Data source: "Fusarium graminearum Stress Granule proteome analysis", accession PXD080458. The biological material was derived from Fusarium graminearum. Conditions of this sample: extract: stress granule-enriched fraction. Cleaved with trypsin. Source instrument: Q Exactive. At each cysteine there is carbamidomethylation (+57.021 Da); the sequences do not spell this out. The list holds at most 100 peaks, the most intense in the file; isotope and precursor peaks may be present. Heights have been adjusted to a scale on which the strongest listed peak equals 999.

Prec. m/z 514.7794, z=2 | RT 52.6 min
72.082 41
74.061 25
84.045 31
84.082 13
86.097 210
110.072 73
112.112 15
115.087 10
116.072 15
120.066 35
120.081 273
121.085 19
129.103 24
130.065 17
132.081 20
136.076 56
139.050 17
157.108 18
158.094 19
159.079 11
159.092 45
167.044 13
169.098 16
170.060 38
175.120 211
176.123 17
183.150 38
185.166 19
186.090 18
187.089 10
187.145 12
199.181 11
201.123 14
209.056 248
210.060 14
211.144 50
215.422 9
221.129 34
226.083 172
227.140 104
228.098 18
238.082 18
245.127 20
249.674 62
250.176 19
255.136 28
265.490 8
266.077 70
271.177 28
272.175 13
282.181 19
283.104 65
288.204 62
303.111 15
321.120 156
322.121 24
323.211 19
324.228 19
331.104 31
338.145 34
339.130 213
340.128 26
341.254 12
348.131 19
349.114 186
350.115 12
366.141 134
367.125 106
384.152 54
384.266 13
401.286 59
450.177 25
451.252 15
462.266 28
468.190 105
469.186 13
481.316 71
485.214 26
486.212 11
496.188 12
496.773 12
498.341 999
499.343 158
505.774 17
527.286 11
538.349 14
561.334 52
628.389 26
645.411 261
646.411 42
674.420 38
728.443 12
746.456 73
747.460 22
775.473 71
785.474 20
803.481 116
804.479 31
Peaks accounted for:
m/z 175.12: y1 +R
m/z 288.20: y2 +L
m/z 401.29: y3 +L
m/z 498.34: y4 +P
m/z 249.67: y4^2
m/z 645.41: y5 +F
m/z 323.21: y5^2
m/z 746.46: y6 +T
m/z 803.48: y7 +G
m/z 226.08: b2 +(pyro)-QN
m/z 283.10: b3 +G
m/z 384.15: b4 +T
m/z 157.11: y1-H2O
m/z 158.09: y1-NH3
m/z 271.18: y2-NH3
m/z 384.27: y3-NH3
m/z 481.32: y4-NH3
m/z 628.39: y5-NH3
m/z 728.44: y6-H2O
m/z 785.47: y7-H2O
m/z 209.06: b2-NH3
m/z 266.08: b3-NH3
m/z 366.14: b4-H2O
m/z 367.13: b4-NH3
m/z 84.05: a1
m/z 505.77: prec-H2O^2
m/z 183.15: internal-PL-CO
m/z 211.14: internal-PL
m/z 245.13: internal-FP
m/z 324.23: internal-PLL
m/z 74.06: immonium T
m/z 86.10: immonium L/I
m/z 120.08: immonium F
m/z 121.09: immonium F M+1
m/z 176.12: y1 M+1
m/z 210.06: b2-NH3 M+1
m/z 250.18: y4^2 M+1
m/z 499.34: y4 M+1
m/z 646.41: y5 M+1
m/z 747.46: y6 M+1
m/z 804.48: y7 M+1
Sequences that fit: {"(pyro)-QNGTFPLLR": "99%"}
Mods: cyclisation to pyroglutamate on the N-terminus
Chemical formula: C47H73N13O13
Calculated monoisotopic mass: 1027.5451 Da
Error: -0.8 ppm
Intensity explained: 67%
Bonds covered: 7 of 8
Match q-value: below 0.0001
Neutral mass: 1027.544 Da